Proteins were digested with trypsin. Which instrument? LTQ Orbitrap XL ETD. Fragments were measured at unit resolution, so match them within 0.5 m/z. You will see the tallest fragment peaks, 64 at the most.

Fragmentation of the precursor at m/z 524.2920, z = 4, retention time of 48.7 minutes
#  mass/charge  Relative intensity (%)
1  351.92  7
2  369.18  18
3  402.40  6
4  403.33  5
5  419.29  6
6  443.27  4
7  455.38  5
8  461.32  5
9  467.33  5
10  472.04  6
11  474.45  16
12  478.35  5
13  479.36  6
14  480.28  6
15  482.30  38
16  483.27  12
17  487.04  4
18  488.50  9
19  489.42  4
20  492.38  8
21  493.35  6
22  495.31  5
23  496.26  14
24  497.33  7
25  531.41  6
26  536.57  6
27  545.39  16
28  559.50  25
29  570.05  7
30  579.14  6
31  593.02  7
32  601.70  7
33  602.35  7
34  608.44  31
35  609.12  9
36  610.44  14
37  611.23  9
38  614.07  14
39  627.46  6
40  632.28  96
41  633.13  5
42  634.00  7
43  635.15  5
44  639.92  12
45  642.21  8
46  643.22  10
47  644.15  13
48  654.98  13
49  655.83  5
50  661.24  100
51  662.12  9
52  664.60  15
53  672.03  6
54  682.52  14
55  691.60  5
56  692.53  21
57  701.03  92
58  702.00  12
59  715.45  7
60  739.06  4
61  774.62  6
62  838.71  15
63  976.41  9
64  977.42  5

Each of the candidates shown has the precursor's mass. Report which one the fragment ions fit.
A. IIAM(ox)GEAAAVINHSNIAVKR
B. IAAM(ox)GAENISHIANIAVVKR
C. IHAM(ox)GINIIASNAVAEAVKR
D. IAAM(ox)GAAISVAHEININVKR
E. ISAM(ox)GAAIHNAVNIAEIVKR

It's E: ISAM(ox)GAAIHNAVNIAEIVKR. Matches among the b and y ions: 5 for A, 9 for B, 5 for C, 9 for D and 17 for E.

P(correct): 99%
Matched peaks: y3 at 402.40, y6 at 715.45, y11(2+) at 614.07, y12(2+) at 682.52, y13(2+) at 739.06, y14(2+) at 774.62, y16(2+) at 838.71, y16(3+) at 559.50, y17(3+) at 608.44, y18(3+) at 632.28, y19(3+) at 661.24, b4 at 419.29, b13(2+) at 634.00